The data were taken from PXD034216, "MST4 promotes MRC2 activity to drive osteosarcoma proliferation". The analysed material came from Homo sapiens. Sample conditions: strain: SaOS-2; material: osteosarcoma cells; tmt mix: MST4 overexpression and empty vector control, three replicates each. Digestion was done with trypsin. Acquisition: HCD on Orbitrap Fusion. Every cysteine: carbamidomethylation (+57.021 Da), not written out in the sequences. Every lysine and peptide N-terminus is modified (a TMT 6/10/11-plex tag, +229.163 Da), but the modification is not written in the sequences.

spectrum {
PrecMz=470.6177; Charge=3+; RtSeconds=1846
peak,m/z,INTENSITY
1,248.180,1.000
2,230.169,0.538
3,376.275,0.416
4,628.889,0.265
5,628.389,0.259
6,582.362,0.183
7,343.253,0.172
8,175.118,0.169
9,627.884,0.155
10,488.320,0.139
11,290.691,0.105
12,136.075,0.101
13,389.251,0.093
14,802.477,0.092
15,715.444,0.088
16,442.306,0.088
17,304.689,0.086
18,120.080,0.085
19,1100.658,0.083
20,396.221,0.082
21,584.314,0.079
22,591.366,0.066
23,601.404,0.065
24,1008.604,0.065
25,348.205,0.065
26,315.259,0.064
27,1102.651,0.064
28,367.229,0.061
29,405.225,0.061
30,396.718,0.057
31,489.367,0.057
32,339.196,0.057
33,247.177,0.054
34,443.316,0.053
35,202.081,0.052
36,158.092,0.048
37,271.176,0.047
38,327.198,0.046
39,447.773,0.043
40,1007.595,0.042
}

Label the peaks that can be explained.
158.092 is y1-NH3+ | 175.118 is y1+ | 230.169 is whole tag | 271.176 is y2-NH3+ | 304.689 is b3++ | 315.259 is a1+ | 339.196 is b4-H2O++ | 343.253 is b1+ | 348.205 is b4++ | 389.251 is y3+ | 396.221 is b5-H2O++ | 405.225 is b5++ | 443.316 is a2+ | 488.320 is y4+ | 601.404 is y5+ | 715.444 is y6+ | 802.477 is y7+

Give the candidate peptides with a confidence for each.
#1 IQHSNIVTLR | 0.99